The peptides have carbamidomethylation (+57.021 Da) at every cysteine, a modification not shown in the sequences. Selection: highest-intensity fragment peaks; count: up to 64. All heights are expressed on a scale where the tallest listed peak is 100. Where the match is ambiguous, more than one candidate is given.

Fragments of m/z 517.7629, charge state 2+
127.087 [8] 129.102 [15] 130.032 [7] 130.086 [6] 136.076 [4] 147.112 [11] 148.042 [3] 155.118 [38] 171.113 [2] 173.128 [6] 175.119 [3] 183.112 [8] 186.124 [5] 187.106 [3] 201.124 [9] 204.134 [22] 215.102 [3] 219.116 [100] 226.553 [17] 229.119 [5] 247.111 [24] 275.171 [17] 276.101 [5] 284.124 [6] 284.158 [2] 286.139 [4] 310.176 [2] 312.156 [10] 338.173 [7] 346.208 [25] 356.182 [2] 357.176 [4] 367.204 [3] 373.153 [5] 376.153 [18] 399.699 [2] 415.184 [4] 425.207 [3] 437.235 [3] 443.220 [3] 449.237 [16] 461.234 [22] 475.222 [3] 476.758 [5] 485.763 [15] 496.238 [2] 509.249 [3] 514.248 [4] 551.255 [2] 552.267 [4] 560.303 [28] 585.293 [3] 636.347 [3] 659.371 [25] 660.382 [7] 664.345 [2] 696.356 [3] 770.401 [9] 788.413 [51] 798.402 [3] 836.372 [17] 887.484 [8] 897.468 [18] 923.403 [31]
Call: M(+15.99)VEVVDAAGK (prob. 99%)
Formula: C43H75N11O16S; Precursor mass error: -0.1 ppm; Intensity explained: 64%; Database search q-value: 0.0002; Source protein: Amidohydrolase (CBS1_09760, A0ABX5QU55); Location: 42-51
Fragment matches:
129.102 y1-H2O+
130.086 y1-NH3+
147.112 y1+
183.112 b2-CH4SO+
186.124 y2-H2O+
187.106 y2-NH3+
201.124 int(VE-CO)
204.134 y2+
215.102 int(VD)
219.116 a2+
229.119 int(VE)
247.111 b2+
275.171 y3+
286.139 int(VDA)
312.156 b3-CH4SO+
346.208 y4+
357.176 int(VDAA)
376.153 b3+
443.220 y5-H2O+
461.234 y5+
475.222 b4+
485.763 precursor-CH4SO++
509.249 precursor-NH3++
560.303 y6+
659.371 y7+
696.356 b7-CH4SO+
770.401 y8-H2O+
788.413 y8+
887.484 y9+

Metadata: Sample species: Fervidobacterium changbaicum. Sample conditions: strain: CBS-1; genome: CP026721. Enzyme: trypsin. Instrument | Orbitrap Exploris 480.